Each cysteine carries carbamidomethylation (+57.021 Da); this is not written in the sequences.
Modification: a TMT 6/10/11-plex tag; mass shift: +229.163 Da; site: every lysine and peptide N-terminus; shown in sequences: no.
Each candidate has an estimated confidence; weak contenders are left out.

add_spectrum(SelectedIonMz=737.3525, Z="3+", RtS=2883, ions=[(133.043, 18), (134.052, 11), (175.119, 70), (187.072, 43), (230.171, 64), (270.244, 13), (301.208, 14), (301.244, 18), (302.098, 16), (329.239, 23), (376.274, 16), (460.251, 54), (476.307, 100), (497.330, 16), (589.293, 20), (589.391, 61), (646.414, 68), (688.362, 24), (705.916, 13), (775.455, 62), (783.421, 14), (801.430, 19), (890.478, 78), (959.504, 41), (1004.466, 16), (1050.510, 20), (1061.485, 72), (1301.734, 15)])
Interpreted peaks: y1 (175.119), y4 (460.251), y5 (589.293), y6 (688.362), y10 (1004.466), y11 (1061.485), b1 (329.239), b2 (476.307), b3 (589.391), b4 (646.414), b5 (775.455), b6 (890.478), b7 (1050.510), a1 (301.244), internal-GE (187.072), internal-GED (302.098), immonium C(cam) (133.043), whole tag (230.171)
Possible sequences:
#1 VFIGEDCVGGGSDVEGLDR 0.99
Modifications: only the fixed ones | Monoisotopic mass: 2209.0524 Da | Precursor mass error: -7.6 ppm | Cleavages seen: 13 of 18 | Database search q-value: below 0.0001 | From protein: Glrx protein (glrx, Q5XJ42) | Location: 72-90 | Protein's organism: Danio rerio | Residues whose order the peaks leave open: G10-D13, G16-D18

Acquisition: Species of origin: Danio rerio. Conditions of this sample: material: testis; time: 21 days exposure. Protein digestion was performed with trypsin. Spectra were acquired on Q Exactive.